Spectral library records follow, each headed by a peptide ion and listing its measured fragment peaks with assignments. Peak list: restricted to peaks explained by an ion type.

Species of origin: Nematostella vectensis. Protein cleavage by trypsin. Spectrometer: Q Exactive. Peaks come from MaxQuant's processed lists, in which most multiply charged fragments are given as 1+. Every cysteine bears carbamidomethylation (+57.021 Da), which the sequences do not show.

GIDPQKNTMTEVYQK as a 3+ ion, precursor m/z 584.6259
129.102	48 [y1-18]
130.086	20 [y1-17]
136.075	24 [imm Y]
143.118	100 [a2]
147.113	34 [y1]
171.113	41 [b2]
226.119	21 [int. PQ]
258.143	13 [a3]
275.171	14 [y2]
286.139	16 [b3]
438.234	29 [y3]
537.299	20 [y4]
666.341	19 [y5]
767.392	60 [y6]
854.436	33 [b8]
1113.526	10 [y9]
1448.711	36 [y12-18]
1466.729	68 [y12]
1564.734	13 [y13-17]
1581.755	14 [y13]
Confidence: almost certain, 99%

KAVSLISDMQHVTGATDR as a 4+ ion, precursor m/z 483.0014
175.119	48 [y1]
200.139	42 [b2]
481.318	31 [b5-18]
499.325	100 [b5]
519.247	24 [y5]
620.299	77 [y6]
719.368	53 [y7]
856.426	73 [y8]
1115.527	24 [y10]
1317.580	90 [y12]
Confidence: almost certain, 99%

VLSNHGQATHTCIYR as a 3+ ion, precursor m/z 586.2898
175.119	9 [y1]
185.165	43 [a2]
213.160	14 [b2]
425.204	13 [y6^2]
603.790	20 [y10^2]
611.300	12 [y4]
663.316	4 [y11-18^2]
712.344	35 [y5]
849.395	9 [y6]
950.450	5 [y7]
1021.488	11 [y8]
1206.568	11 [y10]
1343.623	33 [y11]
1457.663	11 [y12]
1526.684	49 [y13-18]
1544.697	100 [y13]
1657.786	38 [y14]
Confidence: almost certain, 99%

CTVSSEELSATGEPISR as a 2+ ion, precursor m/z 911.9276
133.043	7 [a1]
175.119	21 [y1]
234.091	21 [a2]
244.075	54 [b2-18]
262.086	42 [b2]
343.143	51 [b3-18]
361.154	21 [b3]
430.172	6 [b4-18]
472.288	100 [y4]
658.349	37 [y6]
759.396	57 [y7]
830.434	55 [y8]
917.468	94 [y9]
1030.554	48 [y10]
1159.596	45 [y11]
1288.636	39 [y12]
1375.664	46 [y13]
1462.699	91 [y14]
Confidence: almost certain, 99%